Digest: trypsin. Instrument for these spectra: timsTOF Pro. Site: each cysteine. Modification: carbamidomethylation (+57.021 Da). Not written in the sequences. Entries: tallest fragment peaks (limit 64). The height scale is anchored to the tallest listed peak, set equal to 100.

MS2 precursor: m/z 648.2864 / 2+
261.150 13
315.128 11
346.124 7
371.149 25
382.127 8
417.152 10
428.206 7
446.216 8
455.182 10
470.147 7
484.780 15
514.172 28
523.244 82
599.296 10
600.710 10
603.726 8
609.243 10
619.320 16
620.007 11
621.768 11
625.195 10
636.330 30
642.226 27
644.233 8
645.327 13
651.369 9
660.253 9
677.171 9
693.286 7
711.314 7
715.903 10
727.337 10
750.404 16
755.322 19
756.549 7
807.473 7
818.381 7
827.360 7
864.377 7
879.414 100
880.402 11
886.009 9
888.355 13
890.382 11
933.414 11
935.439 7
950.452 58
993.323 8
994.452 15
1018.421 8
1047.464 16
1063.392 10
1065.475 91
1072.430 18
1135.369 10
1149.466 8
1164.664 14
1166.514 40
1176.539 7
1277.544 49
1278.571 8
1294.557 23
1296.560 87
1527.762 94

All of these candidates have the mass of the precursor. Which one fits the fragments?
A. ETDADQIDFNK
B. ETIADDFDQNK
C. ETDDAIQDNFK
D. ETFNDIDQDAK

A, that is, ETDADQIDFNK. Series b and y, matched ions: 10 for A, 3 for B, 7 for C and 3 for D.

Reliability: 99%
Identified fragments: 261.150 [y2 +NK], 523.244 [y4 +DF], 636.330 [y5 +I], 879.414 [y7 +DQ], 950.452 [y8 +A], 1065.475 [y9 +D], 1166.514 [y10 +T], 346.124 [b3 +ETD], 417.152 [b4 +A], 660.253 [b6 +DQ], 888.355 [b8 +ID], 1149.466 [b10 +FN], 933.414 [y8-NH3], 1047.464 [y9-H2O], 514.172 [b5-H2O], 642.226 [b6-H2O], 755.322 [b7-H2O], 315.128 [internal ADQ]